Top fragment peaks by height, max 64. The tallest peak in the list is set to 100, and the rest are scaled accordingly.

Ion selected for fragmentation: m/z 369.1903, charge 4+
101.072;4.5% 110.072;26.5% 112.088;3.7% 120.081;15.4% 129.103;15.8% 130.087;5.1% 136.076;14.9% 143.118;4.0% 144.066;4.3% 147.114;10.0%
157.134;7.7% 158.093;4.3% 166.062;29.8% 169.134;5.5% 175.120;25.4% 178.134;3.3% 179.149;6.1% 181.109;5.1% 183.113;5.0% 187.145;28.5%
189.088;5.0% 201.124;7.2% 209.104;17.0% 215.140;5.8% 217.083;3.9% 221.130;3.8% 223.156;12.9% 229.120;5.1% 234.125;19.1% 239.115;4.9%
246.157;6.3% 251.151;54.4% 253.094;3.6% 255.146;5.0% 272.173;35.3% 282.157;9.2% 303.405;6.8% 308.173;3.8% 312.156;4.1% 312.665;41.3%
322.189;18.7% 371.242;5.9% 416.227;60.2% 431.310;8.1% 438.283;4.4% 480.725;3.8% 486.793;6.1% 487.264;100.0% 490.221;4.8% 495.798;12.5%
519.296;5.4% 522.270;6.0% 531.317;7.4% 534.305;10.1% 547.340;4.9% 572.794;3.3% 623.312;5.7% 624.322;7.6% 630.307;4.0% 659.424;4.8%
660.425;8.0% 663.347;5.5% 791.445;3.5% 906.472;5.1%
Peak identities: 110.072 = immonium H, 112.088 = immonium R-NH3, 136.076 = immonium Y, 158.093 = y1-NH3, 175.120 = y1, 187.145 = a2, 215.140 = b2, 255.146 = y2-NH3, 272.173 = y2, 312.156 = b3-H2O, 371.242 = y3, 522.270 = y8²⁺, 534.305 = y4, 572.794 = y9²⁺, 630.307 = y10²⁺, 663.347 = y5, 791.445 = y6, 906.472 = y7
Call: TLDTHDKEYVPR
Certainty: 99%
Lower-ranked matches: none
Modified residues: none
Formula: C64H100N18O22
Precursor error: +4.2 ppm
Intensity explained: 25%
Protein match: GH05406p (mRpS30, Q9VXP3)
Precursor neutral mass: 1472.732 Da

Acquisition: Organism(s): Drosophila melanogaster. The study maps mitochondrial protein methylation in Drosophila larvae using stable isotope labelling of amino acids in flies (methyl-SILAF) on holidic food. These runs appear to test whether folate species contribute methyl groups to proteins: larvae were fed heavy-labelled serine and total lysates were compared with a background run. The proteins were cleaved with trypsin. The data were collected using HCD fragmentation.